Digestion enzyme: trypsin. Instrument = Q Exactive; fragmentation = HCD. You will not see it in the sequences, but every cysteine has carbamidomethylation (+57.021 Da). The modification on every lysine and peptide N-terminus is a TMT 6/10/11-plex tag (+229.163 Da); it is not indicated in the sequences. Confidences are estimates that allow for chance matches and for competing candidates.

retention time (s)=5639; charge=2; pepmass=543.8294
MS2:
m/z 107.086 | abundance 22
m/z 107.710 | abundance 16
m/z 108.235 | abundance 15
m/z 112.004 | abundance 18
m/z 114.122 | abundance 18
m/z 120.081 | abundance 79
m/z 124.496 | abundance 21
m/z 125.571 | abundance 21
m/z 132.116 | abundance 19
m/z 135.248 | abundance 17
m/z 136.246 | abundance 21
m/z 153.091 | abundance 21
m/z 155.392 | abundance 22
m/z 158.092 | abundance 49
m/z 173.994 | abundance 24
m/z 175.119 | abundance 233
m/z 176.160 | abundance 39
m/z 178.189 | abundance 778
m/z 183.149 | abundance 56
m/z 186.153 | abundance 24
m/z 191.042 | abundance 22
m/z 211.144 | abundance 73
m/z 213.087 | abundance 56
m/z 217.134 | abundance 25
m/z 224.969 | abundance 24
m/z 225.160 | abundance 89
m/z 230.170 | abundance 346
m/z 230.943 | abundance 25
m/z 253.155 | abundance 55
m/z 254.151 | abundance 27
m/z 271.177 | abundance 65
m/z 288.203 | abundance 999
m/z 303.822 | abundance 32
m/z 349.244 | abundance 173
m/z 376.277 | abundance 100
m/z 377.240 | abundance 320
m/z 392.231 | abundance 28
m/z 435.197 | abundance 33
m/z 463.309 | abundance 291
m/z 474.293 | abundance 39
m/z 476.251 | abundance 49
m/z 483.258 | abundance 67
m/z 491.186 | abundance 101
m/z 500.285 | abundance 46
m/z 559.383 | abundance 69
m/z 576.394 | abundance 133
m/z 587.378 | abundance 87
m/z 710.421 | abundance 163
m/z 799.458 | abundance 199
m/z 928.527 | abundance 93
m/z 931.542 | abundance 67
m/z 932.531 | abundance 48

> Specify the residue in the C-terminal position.
Arginine, written R.

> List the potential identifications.
FPIPDLR, 0.95

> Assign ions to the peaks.
y1	175.119
y2	288.203
y4	500.285
y6	710.421
b1	377.240
b2	474.293
b3	587.378
b5	799.458
y1-NH3	158.092
y2-NH3	271.177
y4-NH3	483.258
a1	349.244
a3	559.383
internal-PI-CO	183.149
internal-PI	211.144
internal-PD	213.087
immonium F	120.081
tag ion	230.170

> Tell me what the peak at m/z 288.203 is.
At m/z 288.203 the ion is y2, which denotes the last 2 residues (LR), charge 1+.

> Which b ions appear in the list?
b1, b2, b3 and b5.

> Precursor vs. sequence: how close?
Calc. m/z 543.8291, error +0.6 ppm.

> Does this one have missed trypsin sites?
The peptide contains none.